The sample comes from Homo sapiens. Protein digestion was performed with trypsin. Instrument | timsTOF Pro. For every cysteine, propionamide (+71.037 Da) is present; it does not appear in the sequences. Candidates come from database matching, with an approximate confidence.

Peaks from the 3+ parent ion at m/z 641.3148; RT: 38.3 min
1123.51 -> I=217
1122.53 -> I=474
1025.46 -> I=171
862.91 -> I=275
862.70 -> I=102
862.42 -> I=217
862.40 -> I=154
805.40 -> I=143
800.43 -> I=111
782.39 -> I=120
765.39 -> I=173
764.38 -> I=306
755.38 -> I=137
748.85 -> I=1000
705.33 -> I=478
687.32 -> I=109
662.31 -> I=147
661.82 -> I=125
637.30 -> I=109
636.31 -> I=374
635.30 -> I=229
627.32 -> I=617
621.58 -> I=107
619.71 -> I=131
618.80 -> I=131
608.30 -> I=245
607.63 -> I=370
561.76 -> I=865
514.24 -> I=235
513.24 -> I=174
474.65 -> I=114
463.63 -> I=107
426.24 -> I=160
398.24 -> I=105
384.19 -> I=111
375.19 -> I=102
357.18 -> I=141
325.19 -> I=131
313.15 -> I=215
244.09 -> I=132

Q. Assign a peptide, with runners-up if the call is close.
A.
1. TPNLSSSLPCSHLDSHR | 0.99

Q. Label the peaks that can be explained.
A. 514.24 [y4]; 627.32 [y5]; 764.38 [y6]; 1025.46 [y8]; 513.24 [y8++]; 1122.53 [y9]; 561.76 [y9++]; 661.82 [y11++]; 705.33 [y12++]; 748.85 [y13++]; 805.40 [y14++]; 862.42 [y15++]; 607.63 [y16+++]; 313.15 [b3]; 426.24 [b4]; 398.24 [a4]; 635.30 [prec-H2O+++]; 325.19 [PNL internal]; 375.19 [LSSS internal]